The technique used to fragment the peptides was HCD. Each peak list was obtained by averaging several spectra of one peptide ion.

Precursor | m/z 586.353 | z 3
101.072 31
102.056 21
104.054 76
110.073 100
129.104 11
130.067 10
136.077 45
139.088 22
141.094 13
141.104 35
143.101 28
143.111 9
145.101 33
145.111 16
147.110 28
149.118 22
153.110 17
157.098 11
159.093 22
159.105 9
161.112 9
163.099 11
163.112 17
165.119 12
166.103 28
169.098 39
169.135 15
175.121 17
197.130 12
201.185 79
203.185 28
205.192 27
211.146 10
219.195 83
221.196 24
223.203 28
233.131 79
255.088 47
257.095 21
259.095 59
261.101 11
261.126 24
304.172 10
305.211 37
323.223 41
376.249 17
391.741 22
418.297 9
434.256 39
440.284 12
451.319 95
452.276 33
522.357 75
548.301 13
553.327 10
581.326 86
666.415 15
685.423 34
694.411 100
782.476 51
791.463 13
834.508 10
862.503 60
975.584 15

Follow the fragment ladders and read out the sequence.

The precursor's neutral mass is 1756.037 Da, given m/z 586.353 and charge 3+.

y ladder from the C-terminus, baseline water + proton = 19.018:
y1 451.319: +432.301 = K(+304.21)
y2 522.357: +71.038 = A
y3 685.423: +163.066 = Y
y4 782.476: +97.053 = P
Last y ion to MH+: 974.57 = an unread stretch

The b series goes from the N-terminus, and its starting value is a proton (1.007):
b2 581.326: +580.319 = perhaps E + F, after taking off the terminal +304.21 (order unknown)
b3 694.411: +113.085 = L/I
b4 791.463: +97.052 = P
b5 862.503: +71.040 = A
b6 975.584: +113.081 = L/I

These steps get as far as (580.319 Da)LPALPYAK[iTRAQ8plex], leaving the gaps open. L stands for leucine or isoleucine, which have the same mass.

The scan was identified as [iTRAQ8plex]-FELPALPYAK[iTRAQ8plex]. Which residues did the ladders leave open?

580.319 = [iTRAQ8plex]-FE (calculated 580.316)
Calculated mass 1756.038 Da; observed 1756.037 Da.

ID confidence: firm, 99%
Assigned peaks:
b3: 694.411
y1: 451.319
b2: 581.326
y2: 522.357
b5: 862.503
y4: 782.476
imm Y: 136.077
whole tag: 305.211
y3: 685.423
y4^2+: 391.741
imm E: 102.056
a3: 666.415
b6: 975.584
b4: 791.463
a5: 834.508
a2: 553.327